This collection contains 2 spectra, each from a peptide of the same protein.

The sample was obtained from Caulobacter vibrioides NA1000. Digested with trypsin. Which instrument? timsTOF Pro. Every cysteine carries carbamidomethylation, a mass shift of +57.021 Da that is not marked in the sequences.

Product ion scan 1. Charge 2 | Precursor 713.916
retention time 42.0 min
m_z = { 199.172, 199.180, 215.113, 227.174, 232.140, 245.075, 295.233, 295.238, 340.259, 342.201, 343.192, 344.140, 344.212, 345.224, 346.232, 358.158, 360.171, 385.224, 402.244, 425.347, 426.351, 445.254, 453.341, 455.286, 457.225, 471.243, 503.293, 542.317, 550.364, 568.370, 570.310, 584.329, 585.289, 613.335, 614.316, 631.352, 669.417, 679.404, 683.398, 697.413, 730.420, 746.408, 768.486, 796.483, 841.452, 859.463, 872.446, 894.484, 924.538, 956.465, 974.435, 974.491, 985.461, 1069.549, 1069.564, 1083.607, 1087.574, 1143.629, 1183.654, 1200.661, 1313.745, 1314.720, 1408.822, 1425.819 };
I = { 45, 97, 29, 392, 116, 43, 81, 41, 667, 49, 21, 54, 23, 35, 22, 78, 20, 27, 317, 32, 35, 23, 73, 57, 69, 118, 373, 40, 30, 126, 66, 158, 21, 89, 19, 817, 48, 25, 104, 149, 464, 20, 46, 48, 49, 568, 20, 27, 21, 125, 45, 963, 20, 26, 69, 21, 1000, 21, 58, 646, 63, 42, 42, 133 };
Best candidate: LLILDEVQTGIGR [very high, 99%]
Interpreted peaks:
- 1087.574: y10
- 974.491: y9
- 631.352: y6
- 340.259: b3
- 1200.661: y11
- 859.463: y8
- 730.420: y7
- 227.174: b2
- 503.293: y5
- 402.244: y4
- 697.413: b6
- 568.370: b5
- 471.243: int ILDE
- 232.140: y2
- 199.180: a2
- 613.335: y6-H2O
- 358.158: int LDE
- 453.341: b4
- 1069.564: y10-H2O
- 1313.745: y12
- 455.286: int LILD
- 841.452: y8-H2O
- 342.201: int ILD
- 796.483: b7
- 669.417: a6
- 768.486: a7
- 245.075: int DE
- 345.224: y3
- 425.347: a4
- 550.364: b5-H2O
- 215.113: y2-NH3
- 385.224: y4-NH3
- 679.404: b6-H2O
- 924.538: b8

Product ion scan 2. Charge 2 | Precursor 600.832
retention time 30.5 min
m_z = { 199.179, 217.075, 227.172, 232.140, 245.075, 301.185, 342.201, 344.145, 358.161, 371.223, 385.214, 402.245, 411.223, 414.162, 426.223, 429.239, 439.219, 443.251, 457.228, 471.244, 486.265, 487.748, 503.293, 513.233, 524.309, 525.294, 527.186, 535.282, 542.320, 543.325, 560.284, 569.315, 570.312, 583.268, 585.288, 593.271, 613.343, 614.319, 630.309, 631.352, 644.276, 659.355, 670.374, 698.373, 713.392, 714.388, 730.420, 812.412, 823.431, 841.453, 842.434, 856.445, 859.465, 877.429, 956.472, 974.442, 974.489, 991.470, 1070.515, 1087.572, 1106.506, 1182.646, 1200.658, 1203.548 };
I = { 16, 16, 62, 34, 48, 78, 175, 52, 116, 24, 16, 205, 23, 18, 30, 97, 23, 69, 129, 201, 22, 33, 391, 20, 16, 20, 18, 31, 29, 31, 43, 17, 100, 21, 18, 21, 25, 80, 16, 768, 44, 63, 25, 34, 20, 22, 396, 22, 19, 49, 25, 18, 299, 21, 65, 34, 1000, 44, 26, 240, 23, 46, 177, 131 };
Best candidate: ILDEVQTGIGR [very high, 99%]
Interpreted peaks:
- 974.489: y9
- 631.352: y6
- 730.420: y7
- 503.293: y5
- 859.465: y8
- 1087.572: y10
- 402.245: y4
- 471.244: b4
- 1200.658: precursor
- 342.201: b3
- 457.228: int LDEV
- 358.161: int LDE
- 570.312: b5
- 614.319: y6-NH3
- 443.251: a4
- 956.472: y9-H2O
- 227.172: b2
- 344.145: int DEV
- 841.453: y8-H2O
- 245.075: int DE
- 232.140: y2
- 698.373: b6
- 487.748: y9++
- 535.282: y10-H2O++
- 542.320: a5
- 670.374: a6
- 842.434: y8-NH3
- 613.343: y6-H2O
- 486.265: y5-NH3
- 713.392: y7-NH3
- 856.445: b8
- 199.179: a2
- 385.214: y4-NH3

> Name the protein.
Acetylornithine aminotransferase 1 (argD1, Q9AAL3).

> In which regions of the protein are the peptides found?
LLILDEVQTGIGR (209-221), ILDEVQTGIGR (211-221).

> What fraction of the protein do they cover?
Covered: 13 of 392 residues = 3%.